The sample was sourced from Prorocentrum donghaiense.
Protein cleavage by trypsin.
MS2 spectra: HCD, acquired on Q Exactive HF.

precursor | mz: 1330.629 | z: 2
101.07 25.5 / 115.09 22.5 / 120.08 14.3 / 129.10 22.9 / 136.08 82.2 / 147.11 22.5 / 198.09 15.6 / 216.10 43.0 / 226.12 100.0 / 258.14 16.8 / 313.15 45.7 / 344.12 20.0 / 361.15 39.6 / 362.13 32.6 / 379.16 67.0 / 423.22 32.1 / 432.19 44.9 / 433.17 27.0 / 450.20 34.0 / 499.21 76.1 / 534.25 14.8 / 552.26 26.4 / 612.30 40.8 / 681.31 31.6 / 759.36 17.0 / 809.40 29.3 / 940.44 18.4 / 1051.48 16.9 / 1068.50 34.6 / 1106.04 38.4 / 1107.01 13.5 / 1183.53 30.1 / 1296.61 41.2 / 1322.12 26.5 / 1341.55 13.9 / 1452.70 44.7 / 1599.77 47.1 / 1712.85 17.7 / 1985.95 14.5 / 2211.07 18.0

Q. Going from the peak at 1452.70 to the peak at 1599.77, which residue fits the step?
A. A residue mass of 147.07, that of phenylalanine (F), matches the observed gap of 147.07.

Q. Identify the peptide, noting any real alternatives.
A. QSYAPQSGEIFGVLDQMKEEFQ(deam)K (high, 98%)

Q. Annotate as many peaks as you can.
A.
147.11	y1+
423.22	y3+
552.26	y4+
681.31	y5+
809.40	y6+
940.44	y7+
1068.50	y8+
1183.53	y9+
1296.61	y10+
1452.70	y12+
1599.77	y13+
1712.85	y14+
1985.95	y17+
2211.07	y19+
1106.04	y19++
216.10	b2+
379.16	b3+
450.20	b4+
129.10	y1-H2O+
258.14	y2-H2O+
534.25	y4-H2O+
1051.48	y8-NH3+
198.09	b2-H2O+
361.15	b3-H2O+
432.19	b4-H2O+
433.17	b4-NH3+
101.07	a1+
1322.12	precursor-NH3++
226.12	PQ internal
313.15	PQS internal
499.21	PQSGE internal
612.30	PQSGEI internal
120.08	Imm-F
136.08	Imm-Y